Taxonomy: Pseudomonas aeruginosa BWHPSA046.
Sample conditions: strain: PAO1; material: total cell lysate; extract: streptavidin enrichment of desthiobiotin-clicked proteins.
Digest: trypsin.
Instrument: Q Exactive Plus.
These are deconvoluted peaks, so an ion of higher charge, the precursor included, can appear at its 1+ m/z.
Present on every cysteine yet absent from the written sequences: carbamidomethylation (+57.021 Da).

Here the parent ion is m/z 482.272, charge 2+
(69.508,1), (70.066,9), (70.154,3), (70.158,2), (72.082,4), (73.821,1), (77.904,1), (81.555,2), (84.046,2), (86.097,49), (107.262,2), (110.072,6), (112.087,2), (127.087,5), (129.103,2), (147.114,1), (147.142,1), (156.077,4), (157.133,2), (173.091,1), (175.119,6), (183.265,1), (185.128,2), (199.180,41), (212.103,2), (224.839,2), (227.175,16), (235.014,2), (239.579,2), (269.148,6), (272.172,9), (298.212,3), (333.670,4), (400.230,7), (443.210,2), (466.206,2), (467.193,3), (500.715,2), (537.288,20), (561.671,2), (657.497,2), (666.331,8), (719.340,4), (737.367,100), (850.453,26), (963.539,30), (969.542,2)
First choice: LLAEHQPR [secure]
Modified residues: none
Elemental formula: C42H70N14O12
Calculated monoisotopic mass: 962.5298 Da
Matched intensity: 87%
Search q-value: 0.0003
Residues the ladder does not order: none
Fragment ions: immonium P at 70.066, immonium E-H2O at 84.046, immonium L/I at 86.097, immonium H at 110.072, immonium R-NH3 at 112.087, internal LA-CO at 157.133, y1 at 175.119, internal LA at 185.128, a2 at 199.180, b2 at 227.175, y4++ at 269.148, y2 at 272.172, b3 at 298.212, y5++ at 333.670, y3 at 400.230, internal AEHQ at 466.206, y4 at 537.288, y5 at 666.331, y6 at 737.367, y7 at 850.453, prec at 963.539